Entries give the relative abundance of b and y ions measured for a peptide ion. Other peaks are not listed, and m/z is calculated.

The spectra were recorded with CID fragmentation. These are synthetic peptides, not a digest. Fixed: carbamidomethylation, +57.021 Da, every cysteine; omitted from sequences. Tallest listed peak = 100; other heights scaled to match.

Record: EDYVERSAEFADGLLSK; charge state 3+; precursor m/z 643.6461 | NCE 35
234.145	8	y2
245.077	3	b2
259.171	1	y5++
347.229	9	y3
352.203	3	y7++
408.140	4	b3
425.737	40	y8++
460.313	5	y4
475.714	1	b8++
490.258	14	y9++
507.209	4	b4
517.334	30	y5
525.777	5	y10++
540.236	19	b9++
569.293	4	y11++
613.770	22	b10++
632.361	100	y6
636.251	2	b5
703.398	69	y7
706.802	6	b12++
711.865	42	y13++
735.313	3	b13++
761.399	27	y14++
791.855	9	b14++
792.352	8	b6
842.931	32	y15++
848.397	11	b15++
850.467	51	y8
879.384	2	b7
891.913	5	b16++
900.444	2	y16++
950.421	3	b8
979.509	29	y9
1050.547	2	y10
1079.464	5	b9
1137.579	1	y11

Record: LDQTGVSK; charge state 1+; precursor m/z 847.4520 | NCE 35
333.213	7	y3
357.177	6	b3
390.235	23	y4
458.225	6	b4
491.282	30	y5
515.246	10	b5
614.314	35	b6
619.341	100	y6
701.346	13	b7
734.368	11	y7

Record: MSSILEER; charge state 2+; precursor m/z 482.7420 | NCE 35
175.119	3	y1
219.080	27	b2
273.648	2	y4++
304.162	16	y2
306.112	5	b3
373.706	7	y6++
417.222	2	y7++
419.196	12	b4
433.204	47	y3
532.280	11	b5
546.288	100	y4
659.372	22	y5
661.323	5	b6
746.404	93	y6
790.365	2	b7
833.436	51	y7

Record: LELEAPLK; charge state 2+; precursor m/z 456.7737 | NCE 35
214.647	31	y4++
243.134	50	b2
335.710	2	y6++
356.218	6	b3
357.250	6	y3
400.232	3	y7++
428.287	15	y4
485.261	3	b4
556.298	3	b5
557.329	17	y5
670.413	100	y6
766.435	1	b7
799.456	6	y7

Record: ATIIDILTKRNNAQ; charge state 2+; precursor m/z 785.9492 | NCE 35
286.176	5	b3
399.260	6	b4
416.225	3	y7++
472.767	3	y8++
485.303	1	b9++
514.287	14	b5
529.309	22	y9++
563.353	2	b10++
586.823	17	y10++
602.300	64	y5
620.375	2	b11++
627.371	19	b6
643.365	26	y11++
677.396	6	b12++
699.907	33	y12++
712.915	8	b13++
730.395	44	y6
740.455	16	b7
750.431	10	y13++
831.443	100	y7
841.503	8	b8
944.527	89	y8
969.598	4	b9
1057.611	39	y9
1125.699	1	b10
1172.638	45	y10
1285.722	10	y11
1398.806	1	y12

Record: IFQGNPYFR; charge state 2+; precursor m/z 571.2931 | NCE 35
175.119	6	y1
261.160	34	b2
291.655	3	y4++
322.187	13	y2
348.677	1	y5++
389.218	25	b3
441.217	69	y7++
446.240	6	b4
485.251	6	y3
514.751	55	y8++
560.283	27	b5
582.303	86	y4
657.336	3	b6
696.346	18	y5
753.368	100	y6
820.399	2	b7
881.426	99	y7
967.467	7	b8
1028.495	4	y8

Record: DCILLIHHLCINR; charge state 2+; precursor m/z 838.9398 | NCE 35
276.065	4	b2
289.162	1	y2
389.149	14	b3
402.246	2	y3
406.713	2	y6++
475.243	5	y7++
502.233	16	b4
531.785	3	y8++
562.277	19	y4
588.327	7	y9++
615.317	23	b5
638.320	2	b10++
644.869	14	y10++
675.361	23	y5
701.411	8	y11++
728.401	10	b6
751.884	1	b12++
781.426	49	y12++
812.420	56	y6
865.460	15	b7
949.478	100	y7
1002.519	13	b8
1062.562	47	y8
1115.603	13	b9
1175.647	22	y9
1275.634	3	b10
1288.731	9	y10
1388.718	4	b11
1401.815	2	y11
1502.761	4	b12

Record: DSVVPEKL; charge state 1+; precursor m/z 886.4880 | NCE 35
260.197	4	y2
389.239	2	y3
401.203	2	b4
486.292	100	y4
498.256	3	b5
585.361	9	y5
627.298	6	b6
684.429	3	y6
755.393	10	b7
771.461	28	y7

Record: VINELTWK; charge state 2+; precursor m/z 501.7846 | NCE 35
213.160	21	b2
327.203	3	b3
333.192	5	y2
395.708	2	y6++
434.240	8	y3
452.250	2	y7++
456.245	4	b4
547.324	5	y4
569.329	4	b5
670.377	2	b6
676.366	6	y5
790.409	100	y6
856.456	3	b7
903.493	4	y7

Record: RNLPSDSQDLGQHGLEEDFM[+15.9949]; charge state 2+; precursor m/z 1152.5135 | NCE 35
384.235	3	b3
568.320	2	b5
683.347	56	b6
686.234	1	y5
724.847	3	b13++
753.358	7	b14++
770.379	2	b7
799.318	1	y6
809.900	9	b15++
856.339	6	y7
874.422	19	b16++
898.438	6	b8
938.943	15	b17++
993.398	17	y8
996.456	100	b18++
1013.465	67	b9
1069.990	39	b19++
1121.457	48	y9
1126.549	24	b10
1178.478	9	y10
1183.570	7	b11
1291.562	26	y11
1311.629	30	b12
1406.589	4	y12
1448.688	30	b13
1505.709	5	b14
1618.793	7	b15
1621.680	25	y14
1747.836	3	b16
1920.792	4	y17

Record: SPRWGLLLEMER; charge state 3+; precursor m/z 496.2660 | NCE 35
175.119	4	y1
282.626	2	y4++
304.162	8	y2
339.168	38	y5++
341.193	2	b3
349.193	6	b6++
395.710	19	y6++
405.735	71	b7++
435.202	40	y3
452.252	2	y7++
462.277	100	b8++
480.763	1	y8++
527.273	48	b4
564.245	81	y4
584.294	2	b5
592.318	9	b10++
651.853	2	y10++
656.840	6	b11++
677.329	56	y5
697.378	22	b6
790.413	6	y6
810.462	31	b7
923.546	5	b8

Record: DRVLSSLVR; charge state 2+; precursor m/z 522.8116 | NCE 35
175.119	6	y1
272.135	2	b2
435.756	1	b8++
465.298	100	y8++
474.303	3	y4
484.288	3	b4
561.336	6	y5
571.320	1	b5
658.352	2	b6
674.420	7	y6
771.436	6	b7
773.488	10	y7
870.504	9	b8

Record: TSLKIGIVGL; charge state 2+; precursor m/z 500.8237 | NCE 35
189.087	30	b2
288.192	17	y3
302.171	3	b3
357.231	1	b7++
401.276	5	y4
406.784	11	y8++
430.266	10	b4
435.276	14	b9++
450.300	3	y9++
458.297	10	y5
543.350	12	b5
571.381	17	y6
600.372	8	b6
699.476	30	y7
713.456	42	b7
812.524	100	b8
869.545	13	b9
899.592	2	y9